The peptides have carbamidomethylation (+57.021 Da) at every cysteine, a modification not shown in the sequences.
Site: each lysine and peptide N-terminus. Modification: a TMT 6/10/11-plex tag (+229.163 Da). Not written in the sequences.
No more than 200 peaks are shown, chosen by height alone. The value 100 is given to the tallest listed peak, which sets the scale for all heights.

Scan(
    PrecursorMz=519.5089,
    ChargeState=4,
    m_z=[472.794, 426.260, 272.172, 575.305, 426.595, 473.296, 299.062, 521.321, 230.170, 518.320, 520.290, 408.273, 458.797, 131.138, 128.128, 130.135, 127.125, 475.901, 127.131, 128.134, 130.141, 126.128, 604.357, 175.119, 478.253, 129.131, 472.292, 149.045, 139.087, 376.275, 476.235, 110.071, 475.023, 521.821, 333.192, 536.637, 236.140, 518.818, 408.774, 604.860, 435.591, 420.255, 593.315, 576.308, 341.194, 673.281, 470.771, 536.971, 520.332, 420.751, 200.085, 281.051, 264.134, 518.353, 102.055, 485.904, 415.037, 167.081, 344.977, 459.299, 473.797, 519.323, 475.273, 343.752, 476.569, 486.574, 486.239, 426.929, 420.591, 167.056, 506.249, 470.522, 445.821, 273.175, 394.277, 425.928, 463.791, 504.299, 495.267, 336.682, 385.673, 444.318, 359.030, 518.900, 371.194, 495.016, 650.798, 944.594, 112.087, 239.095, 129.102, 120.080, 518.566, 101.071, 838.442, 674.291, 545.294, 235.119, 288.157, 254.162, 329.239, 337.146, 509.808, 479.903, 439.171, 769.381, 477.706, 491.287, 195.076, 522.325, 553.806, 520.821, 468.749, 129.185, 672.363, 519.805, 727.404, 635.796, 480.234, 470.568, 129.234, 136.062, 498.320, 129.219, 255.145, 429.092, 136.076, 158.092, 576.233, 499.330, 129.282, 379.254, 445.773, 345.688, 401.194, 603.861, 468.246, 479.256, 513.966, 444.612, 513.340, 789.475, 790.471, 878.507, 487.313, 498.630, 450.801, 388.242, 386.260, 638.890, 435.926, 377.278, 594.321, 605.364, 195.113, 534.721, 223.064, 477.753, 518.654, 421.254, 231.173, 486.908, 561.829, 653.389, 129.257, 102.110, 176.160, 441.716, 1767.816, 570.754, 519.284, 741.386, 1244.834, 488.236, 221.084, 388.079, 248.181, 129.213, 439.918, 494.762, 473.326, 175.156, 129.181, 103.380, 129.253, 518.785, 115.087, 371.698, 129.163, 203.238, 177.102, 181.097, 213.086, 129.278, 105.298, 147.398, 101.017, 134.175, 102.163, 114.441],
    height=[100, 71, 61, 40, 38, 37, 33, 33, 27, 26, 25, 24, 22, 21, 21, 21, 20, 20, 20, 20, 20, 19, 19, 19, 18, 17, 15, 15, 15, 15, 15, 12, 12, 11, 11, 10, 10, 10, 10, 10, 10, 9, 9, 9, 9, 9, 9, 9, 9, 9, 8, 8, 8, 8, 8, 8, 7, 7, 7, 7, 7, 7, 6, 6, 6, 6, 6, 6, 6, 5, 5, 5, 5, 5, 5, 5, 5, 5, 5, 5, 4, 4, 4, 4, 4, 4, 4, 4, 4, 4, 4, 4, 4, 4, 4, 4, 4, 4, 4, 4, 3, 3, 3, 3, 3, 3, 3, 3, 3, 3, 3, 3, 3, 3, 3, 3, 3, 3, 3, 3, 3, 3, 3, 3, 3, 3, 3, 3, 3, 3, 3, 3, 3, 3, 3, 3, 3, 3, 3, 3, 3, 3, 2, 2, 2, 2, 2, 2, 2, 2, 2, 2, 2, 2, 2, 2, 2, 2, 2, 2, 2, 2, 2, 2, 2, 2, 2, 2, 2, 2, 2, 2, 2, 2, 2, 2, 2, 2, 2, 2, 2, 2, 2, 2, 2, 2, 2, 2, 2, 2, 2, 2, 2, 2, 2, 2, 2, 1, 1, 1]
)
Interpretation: VKEEPPS[+79.9663]PPHS[+79.9663]PR (confidence 99%)
Mods: phosphorylation on S7 and phosphorylation on S11; Calculated mass: 2074.0056 Da; Error: +0.5 ppm; Precursor neutral mass: 2074.006 Da; Residues whose order the peaks leave open: P6-S7
Assignments:
m/z 102.055: imm. E
m/z 110.071: imm. H
m/z 112.087: imm. R-NH3
m/z 126.128: reporter ion
m/z 127.125: reporter ion
m/z 127.131: reporter ion
m/z 128.128: reporter ion
m/z 128.134: reporter ion
m/z 129.131: reporter ion
m/z 130.135: reporter ion
m/z 130.141: reporter ion
m/z 131.138: reporter ion
m/z 158.092: y1-NH3
m/z 175.119: y1
m/z 195.113: internal PP
m/z 230.170: cleaved tag
m/z 231.173: cleaved tag isotope
m/z 235.119: internal PH
m/z 254.162: y2-H2O
m/z 255.145: y2-NH3
m/z 272.172: y2
m/z 273.175: y2 isotope
m/z 288.157: y5-H3PO4++
m/z 329.239: b1
m/z 336.682: y6-H3PO4++
m/z 337.146: y5++
m/z 341.194: y3-H3PO4
m/z 343.752: b2++
m/z 385.673: y6++
m/z 408.273: b3++
m/z 408.774: b3++ isotope
m/z 439.171: y3
m/z 463.791: b4-H2O++
m/z 472.794: b4++
m/z 473.296: b4++ isotope
m/z 473.797: b4++ 2nd isotope
m/z 478.253: y4-H3PO4
m/z 479.256: y4-H3PO4 isotope
m/z 495.016: parent-H3PO4++++
m/z 495.267: parent-H3PO4++++ isotope
m/z 521.321: b5++
m/z 521.821: b5++ isotope
m/z 522.325: b5++ 2nd isotope
m/z 575.305: y5-H3PO4
m/z 576.233: y4
m/z 576.308: y5-H3PO4 isotope
m/z 604.357: b7-H3PO4++
m/z 604.860: b7-H3PO4++ isotope
m/z 605.364: b7-H3PO4++ 2nd isotope
m/z 672.363: y6-H3PO4
m/z 673.281: y5

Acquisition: Source species: Rattus norvegicus. Protease: trypsin. MS instrument: LTQ Orbitrap Elite.